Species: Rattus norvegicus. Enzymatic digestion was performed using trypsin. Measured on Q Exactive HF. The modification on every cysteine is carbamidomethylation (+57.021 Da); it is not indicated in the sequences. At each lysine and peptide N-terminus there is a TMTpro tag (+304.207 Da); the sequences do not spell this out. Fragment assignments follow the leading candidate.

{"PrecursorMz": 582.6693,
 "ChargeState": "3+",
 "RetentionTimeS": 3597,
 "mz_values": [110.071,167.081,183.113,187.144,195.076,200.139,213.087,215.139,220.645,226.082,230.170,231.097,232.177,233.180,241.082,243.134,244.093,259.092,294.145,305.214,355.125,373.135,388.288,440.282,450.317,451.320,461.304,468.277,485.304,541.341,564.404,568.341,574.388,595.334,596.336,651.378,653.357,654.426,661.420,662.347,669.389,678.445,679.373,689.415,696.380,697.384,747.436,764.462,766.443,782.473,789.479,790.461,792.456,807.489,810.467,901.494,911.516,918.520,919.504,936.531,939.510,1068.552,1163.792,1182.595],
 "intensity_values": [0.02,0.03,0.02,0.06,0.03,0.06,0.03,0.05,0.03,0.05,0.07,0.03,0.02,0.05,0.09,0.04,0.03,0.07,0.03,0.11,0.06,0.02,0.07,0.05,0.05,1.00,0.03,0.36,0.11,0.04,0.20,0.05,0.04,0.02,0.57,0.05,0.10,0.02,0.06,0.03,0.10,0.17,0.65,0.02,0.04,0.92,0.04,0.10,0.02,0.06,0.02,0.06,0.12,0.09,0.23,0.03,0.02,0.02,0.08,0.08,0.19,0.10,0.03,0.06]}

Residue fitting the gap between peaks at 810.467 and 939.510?
Gap: 129.043 | Match: glutamate (E) | Residue mass: 129.043

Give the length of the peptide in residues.
A total of 9 residues.

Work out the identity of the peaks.
y1 = 451.320 | b3 = 697.384 | b3-H2O = 679.373 | b2 = 596.336 | b1 = 468.277 | b4 = 810.467 | y2 = 564.404 | b5 = 939.510 | y3 = 678.445 | b4-H2O = 792.456 | cleaved tag = 305.214 | a3 = 669.389 | b6 = 1068.552 | y4 = 807.489 | EE-H2O internal = 241.082 | y5 = 936.531 | y5-NH3 = 919.504 | EE internal = 259.092 | b7 = 1182.595 | a4 = 782.473 | EEN-H2O internal = 355.125 | y3-NH3 = 661.420 | TI-CO internal = 187.144 | y4-NH3 = 790.461 | a1 = 440.282 | EN-H2O internal = 226.082 | a2 = 568.341 | TI internal = 215.139 | IE internal = 243.134 | EN internal = 244.093 | EE-CO internal = 231.097 | y5-H2O = 918.520 | y4-H2O = 789.479 | EEN internal = 373.135 | a5 = 911.516

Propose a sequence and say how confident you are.
YQTIEENIK (99%)

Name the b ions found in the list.
b1, b2, b3, b4, b5, b6 and b7.

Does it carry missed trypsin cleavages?
No missed sites.

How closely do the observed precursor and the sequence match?
Against the calculated m/z of 582.6692, the error is +0.2 ppm.

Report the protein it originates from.
Integral membrane protein 2B (Itm2b, Q5XIE8), residues 112 to 120.